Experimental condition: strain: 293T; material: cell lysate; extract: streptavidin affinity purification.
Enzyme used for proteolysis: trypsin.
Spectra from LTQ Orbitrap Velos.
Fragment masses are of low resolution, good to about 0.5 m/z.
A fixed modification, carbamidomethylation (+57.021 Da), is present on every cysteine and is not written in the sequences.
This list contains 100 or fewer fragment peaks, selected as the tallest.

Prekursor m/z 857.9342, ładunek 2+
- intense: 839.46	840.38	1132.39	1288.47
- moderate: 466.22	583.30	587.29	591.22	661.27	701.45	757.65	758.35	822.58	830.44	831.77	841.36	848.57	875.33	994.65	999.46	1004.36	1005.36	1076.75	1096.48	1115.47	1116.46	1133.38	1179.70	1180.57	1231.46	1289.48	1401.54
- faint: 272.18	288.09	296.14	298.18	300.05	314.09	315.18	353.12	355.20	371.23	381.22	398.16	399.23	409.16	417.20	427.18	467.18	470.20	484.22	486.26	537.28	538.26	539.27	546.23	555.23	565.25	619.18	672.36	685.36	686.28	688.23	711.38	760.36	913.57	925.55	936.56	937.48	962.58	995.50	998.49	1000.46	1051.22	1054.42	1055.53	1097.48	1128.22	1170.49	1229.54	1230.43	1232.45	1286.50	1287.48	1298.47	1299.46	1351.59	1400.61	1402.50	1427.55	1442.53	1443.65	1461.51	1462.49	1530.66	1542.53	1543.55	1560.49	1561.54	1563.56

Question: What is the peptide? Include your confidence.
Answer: EALLGVQEDVDEYVK[Label:13C(6)15N(2)] (0.99)

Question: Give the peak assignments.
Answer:
mz,ion
296.14,b3-H2O
314.09,b3
409.16,b4-H2O
417.20,y3
427.18,b4
466.22,b5-H2O
484.22,b5
546.23,y4
555.23,a6
565.25,b6-H2O
583.30,b6
661.27,y5
701.45,y12++
711.38,b7
757.65,y13++
760.36,y6
840.38,b8
841.36,b8 13C
848.57,precursor-H2O++
875.33,y7
1004.36,y8
1005.36,y8 13C
1054.42,b10
1055.53,b10 13C
1132.39,y9
1133.38,y9 13C
1231.46,y10
1232.45,y10 13C
1288.47,y11
1289.48,y11 13C
1298.47,b12
1299.46,b12 13C
1401.54,y12
1402.50,y12 13C
1443.65,b13-H2O
1461.51,b13
1462.49,b13 13C

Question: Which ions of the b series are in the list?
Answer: b3, b4, b5, b6, b7, b8, b10, b12 and b13.

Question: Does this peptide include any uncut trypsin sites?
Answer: None were missed.